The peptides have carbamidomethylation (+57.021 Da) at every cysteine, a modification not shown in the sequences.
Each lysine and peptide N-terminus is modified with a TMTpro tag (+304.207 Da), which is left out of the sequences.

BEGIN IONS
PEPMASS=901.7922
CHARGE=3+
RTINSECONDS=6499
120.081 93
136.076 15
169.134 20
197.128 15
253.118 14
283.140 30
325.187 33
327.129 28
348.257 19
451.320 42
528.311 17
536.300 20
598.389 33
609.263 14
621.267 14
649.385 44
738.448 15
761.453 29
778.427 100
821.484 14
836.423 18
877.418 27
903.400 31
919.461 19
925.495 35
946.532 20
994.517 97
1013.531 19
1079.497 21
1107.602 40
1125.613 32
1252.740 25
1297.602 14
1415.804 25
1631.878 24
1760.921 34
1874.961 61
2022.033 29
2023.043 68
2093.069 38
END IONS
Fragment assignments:
- 120.081: F immonium
- 253.118: y2
- 283.140: internal PGQ
- 325.187: internal PVQ
- 327.129: internal PND
- 536.300: b3
- 609.263: internal PGQPND
- 621.267: internal PNDFF
- 649.385: b4
- 778.427: b5
- 925.495: b6
- 994.517: b7-H2O
- 1107.602: b8-H2O
- 1125.613: b8
Peptide: SGSLEFSIPGQPNDFFPVQVSF [very likely, 90%]
Modified residues: only the fixed ones
Formula: C120[13C]7H184N26[15N]2O37
Calculated mass: 2702.3553 Da
From protein: Coatomer subunit delta (Arcn1, Q66H80)
Observed mass: 2702.355 Da
Order taken from the database: S1-S3, S7-I8, P9-V20, S21-F22

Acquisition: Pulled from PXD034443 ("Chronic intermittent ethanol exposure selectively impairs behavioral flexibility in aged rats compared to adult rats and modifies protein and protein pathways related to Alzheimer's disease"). Derived from Rattus norvegicus. Experimental condition: material: hippocampus; time: young adult (8 weeks old at start); tmt mix: ethanol gavage and water gavage rats; fraction: 6. Enzymatic digestion was performed using trypsin. The data come from Q Exactive HF.